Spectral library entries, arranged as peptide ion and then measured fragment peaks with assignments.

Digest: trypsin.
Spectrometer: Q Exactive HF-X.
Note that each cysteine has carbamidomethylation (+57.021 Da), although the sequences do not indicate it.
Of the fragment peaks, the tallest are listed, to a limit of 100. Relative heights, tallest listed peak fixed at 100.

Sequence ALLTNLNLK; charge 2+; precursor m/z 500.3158
peak 101.071 6 | peak 102.055 4 |
peak 110.072 9 | peak 116.071 2 |
peak 120.081 28 | peak 129.102 24 <y1-H2O> |
peak 130.086 7 <y1-NH3> | peak 136.076 4 |
peak 141.102 3 | peak 142.123 2 |
peak 143.118 50 | peak 147.113 15 <y1> |
peak 155.082 4 | peak 157.134 100 <a2> |
peak 158.092 6 | peak 159.091 7 |
peak 169.134 3 | peak 170.060 3 |
peak 171.113 12 | peak 175.119 46 |
peak 176.107 5 | peak 181.097 28 |
peak 185.129 51 <b2> | peak 185.165 9 |
peak 186.124 3 | peak 187.144 8 |
peak 191.082 2 | peak 197.129 5 |
peak 199.108 9 | peak 199.181 10 |
peak 200.140 5 | peak 201.123 3 |
peak 209.092 34 | peak 212.103 3 |
peak 213.160 12 | peak 214.155 2 |
peak 215.139 9 | peak 216.098 8 |
peak 221.129 4 | peak 226.118 2 |
peak 227.103 2 | peak 227.175 3 |
peak 228.134 10 | peak 238.119 4 |
peak 240.134 2 | peak 242.150 4 |
peak 257.161 2 | peak 260.196 5 <y2> |
peak 268.165 3 | peak 270.145 3 |
peak 271.176 2 | peak 274.187 10 |
peak 278.153 3 | peak 284.160 5 |
peak 292.668 4 | peak 294.181 4 |
peak 298.212 3 <b3> | peak 299.171 7 |
peak 311.172 5 <LTN-H2O internal> | peak 329.182 8 <LTN internal> |
peak 342.179 4 <NLN internal> | peak 344.172 9 |
peak 351.203 30 | peak 357.212 6 <y3-NH3> |
peak 361.198 35 | peak 374.240 17 <y3> |
peak 379.198 10 | peak 396.225 4 |
peak 399.245 4 <y7-H2O++> | peak 426.199 2 |
peak 435.254 6 | peak 442.267 3 <LLTN internal> |
peak 443.225 7 <TNLN internal> | peak 455.262 2 <NLNL internal> |
peak 455.790 3 <y8-H2O++> | peak 470.298 2 <y4-NH3> |
peak 474.283 40 | peak 487.324 11 <y4> |
peak 507.257 4 | peak 528.313 3 |
peak 538.299 2 | peak 539.282 4 |
peak 556.308 10 | peak 584.336 8 <y5-NH3> |
peak 585.313 19 | peak 601.366 23 <y5> |
peak 602.340 45 | peak 669.394 5 |
peak 684.403 3 <y6-H2O> | peak 685.385 3 <y6-NH3> |
peak 702.415 54 <y6> | peak 712.400 6 |
peak 715.426 5 | peak 750.333 3 |
peak 755.420 6 | peak 761.466 3 |
peak 772.447 35 | peak 797.489 7 <y7-H2O> |
peak 798.475 5 <y7-NH3> | peak 815.500 50 <y7>
Assignment confidence: secure